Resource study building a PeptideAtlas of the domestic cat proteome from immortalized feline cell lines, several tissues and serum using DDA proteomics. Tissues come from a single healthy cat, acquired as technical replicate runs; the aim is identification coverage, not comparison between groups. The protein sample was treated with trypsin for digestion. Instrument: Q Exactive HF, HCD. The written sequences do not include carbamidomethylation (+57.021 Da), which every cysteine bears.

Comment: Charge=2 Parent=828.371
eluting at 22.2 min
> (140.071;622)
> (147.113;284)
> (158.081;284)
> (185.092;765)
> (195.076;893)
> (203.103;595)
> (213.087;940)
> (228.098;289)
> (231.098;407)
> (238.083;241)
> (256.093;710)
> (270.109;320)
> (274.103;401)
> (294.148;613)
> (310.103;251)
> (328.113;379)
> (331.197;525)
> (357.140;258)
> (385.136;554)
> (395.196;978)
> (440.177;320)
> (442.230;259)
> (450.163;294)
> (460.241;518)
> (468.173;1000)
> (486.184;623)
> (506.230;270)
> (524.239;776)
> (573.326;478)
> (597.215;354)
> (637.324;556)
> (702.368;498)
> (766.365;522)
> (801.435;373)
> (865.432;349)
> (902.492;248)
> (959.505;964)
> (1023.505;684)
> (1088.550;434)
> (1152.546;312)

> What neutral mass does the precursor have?
From (m/z − 1.00728) × 2 we get 1654.727 Da.

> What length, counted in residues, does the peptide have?
15 residues.

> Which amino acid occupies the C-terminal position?
Lysine (K)

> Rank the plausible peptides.
* ETDGTEGTVEIETM(ox)K [99%]

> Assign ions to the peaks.
y1 at 147.113 | a2 at 203.103 | b2-H2O at 213.087 | b2 at 231.098 | int(TDG-H2O) at 256.093 | int(TDG) at 274.103 | y2 at 294.148 | b3-H2O at 328.113 | y3-CH4SO at 331.197 | b4-H2O at 385.136 | y3 at 395.196 | y4-CH4SO at 460.241 | b5-H2O at 486.184 | y4-H2O at 506.230 | y4 at 524.239 | y5-CH4SO at 573.326 | y5 at 637.324 | y6-CH4SO at 702.368 | y6 at 766.365 | y7-CH4SO at 801.435 | y7 at 865.432 | y9-CH4SO at 959.505 | y9 at 1023.505 | y10-CH4SO at 1088.550 | y10 at 1152.546

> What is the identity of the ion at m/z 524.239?
The peak at m/z 524.239 comes from y4, that is, the last 4 residues (ETMK), charge 1+.

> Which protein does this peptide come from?
PPM-type phosphatase domain-containing protein (PPM1E, A0ABI7ZJ99), residues 184 to 198.

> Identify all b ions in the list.
b2.

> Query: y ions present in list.
y1, y2, y3, y4, y5, y6, y7, y9 and y10.